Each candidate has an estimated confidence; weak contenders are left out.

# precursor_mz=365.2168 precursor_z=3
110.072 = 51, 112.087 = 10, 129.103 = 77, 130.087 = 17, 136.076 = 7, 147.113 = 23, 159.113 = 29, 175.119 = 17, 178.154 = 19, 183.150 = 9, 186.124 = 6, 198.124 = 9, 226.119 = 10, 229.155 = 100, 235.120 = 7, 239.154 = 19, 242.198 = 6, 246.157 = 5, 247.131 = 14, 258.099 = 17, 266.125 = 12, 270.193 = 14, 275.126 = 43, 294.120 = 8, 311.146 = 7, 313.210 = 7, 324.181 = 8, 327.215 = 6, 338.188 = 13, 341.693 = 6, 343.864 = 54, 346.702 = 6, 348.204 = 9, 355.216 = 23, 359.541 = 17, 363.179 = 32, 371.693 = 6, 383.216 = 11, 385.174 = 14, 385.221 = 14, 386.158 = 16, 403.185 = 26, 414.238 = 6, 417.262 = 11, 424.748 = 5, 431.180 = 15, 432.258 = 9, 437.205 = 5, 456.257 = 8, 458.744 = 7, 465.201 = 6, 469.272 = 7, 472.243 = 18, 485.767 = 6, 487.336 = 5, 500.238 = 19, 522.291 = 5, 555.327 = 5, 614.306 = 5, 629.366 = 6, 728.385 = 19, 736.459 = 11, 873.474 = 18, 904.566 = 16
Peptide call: RLDAVRHAR [near certain]
Mass error: +1.9 ppm
Explained intensity: 20%
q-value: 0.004
Organism: Homo sapiens
Precursor neutral mass: 1092.629 Da
Ion assignments: 110.07 imm H | 355.22 y6^2 | 175.12 y1 | 359.54 precursor-NH3^3 | 270.19 b2 | 385.22 b3 | 383.22 y3 | 112.09 imm R-NH3 | 456.26 b4 | 469.27 y8^2 | 346.70 y6-NH3^2 | 242.20 a2 | 424.75 b7^2 | 246.16 y2 | 555.33 b5 | 522.29 y4-NH3

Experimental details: The sample originates from Homo sapiens. Experimental condition: strain: ECN90 beta-cell line; material: pancreatic beta cells; treatment: interferon-alpha; fraction: even HPLC fractions pool. The peptides went into the measurement without being digested by a protease. Acquisition instrument: Q Exactive HF.